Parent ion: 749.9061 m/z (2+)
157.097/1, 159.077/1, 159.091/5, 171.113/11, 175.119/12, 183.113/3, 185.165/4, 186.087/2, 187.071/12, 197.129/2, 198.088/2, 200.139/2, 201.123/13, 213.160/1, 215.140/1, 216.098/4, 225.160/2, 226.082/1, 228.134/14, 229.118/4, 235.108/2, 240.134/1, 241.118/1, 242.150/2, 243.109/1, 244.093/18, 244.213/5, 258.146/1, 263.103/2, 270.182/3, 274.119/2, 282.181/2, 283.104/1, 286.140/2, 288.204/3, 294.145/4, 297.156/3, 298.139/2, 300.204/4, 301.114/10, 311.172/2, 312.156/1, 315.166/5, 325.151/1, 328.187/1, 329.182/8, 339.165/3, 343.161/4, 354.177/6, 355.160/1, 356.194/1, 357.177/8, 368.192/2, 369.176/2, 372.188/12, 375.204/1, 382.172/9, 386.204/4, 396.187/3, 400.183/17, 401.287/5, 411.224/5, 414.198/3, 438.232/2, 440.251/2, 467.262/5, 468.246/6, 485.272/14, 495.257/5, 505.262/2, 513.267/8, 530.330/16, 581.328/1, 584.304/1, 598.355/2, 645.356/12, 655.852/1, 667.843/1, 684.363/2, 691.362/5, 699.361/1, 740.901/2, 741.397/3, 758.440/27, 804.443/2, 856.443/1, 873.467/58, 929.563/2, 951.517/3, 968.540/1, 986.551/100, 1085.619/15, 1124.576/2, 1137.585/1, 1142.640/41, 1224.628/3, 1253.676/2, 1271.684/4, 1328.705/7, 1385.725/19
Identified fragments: {"GV internal": 157.097, "GE-28 internal": 159.077, "b2": 171.113, "y1": 175.119, "VI-28 internal": 185.165, "GE internal": 187.071, "a3": 200.139, "ID-28 internal": 201.123, "VI internal": 213.160, "GGE-18 internal": 226.082, "b3": 228.134, "ID internal": 229.118, "GGE internal": 244.093, "GVI internal": 270.182, "EGV internal": 286.140, "y2": 288.204, "GGEG internal": 301.114, "VID internal": 328.187, "a4": 329.182, "b4-18": 339.165, "GEGV internal": 343.161, "b4": 357.177, "a5": 386.204, "b5-18": 396.187, "y3": 401.287, "b5": 414.198, "a6": 485.272, "b6-18": 495.257, "b6": 513.267, "y4": 530.330, "y5": 645.356, "y12-18(2+)": 655.852, "y13-18(2+)": 684.363, "precursor-18(2+)": 740.901, "precursor-17(2+)": 741.397, "y6": 758.440, "y7-17": 856.443, "y7": 873.467, "y8-18": 968.540, "y8": 986.551, "y9": 1085.619, "y10": 1142.640, "y11-18": 1253.676, "y11": 1271.684, "y12": 1328.705, "y13": 1385.725}
Sequences that fit:
#1 IGGEGVIDLDELIR | fairly high
Modifications: none; Chemical formula: C65H111N17O23; Share of listed intensity explained: 75%; Taxon: Entamoeba histolytica; Measured neutral mass: 1497.798 Da; Stretches of unproven order: none

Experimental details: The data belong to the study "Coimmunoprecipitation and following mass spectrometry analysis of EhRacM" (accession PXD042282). Species sampled: Entamoeba histolytica HM-1:IMSS. Sample conditions: strain: HM-1:IMSS; material: trophozoites; genotype: HA-EhRacM overexpression; treatment: DSP crosslinking; medium: BIS medium; extract: anti-HA co-immunoprecipitation eluate. Proteins were digested with trypsin. Instrument used: Orbitrap Fusion Lumos.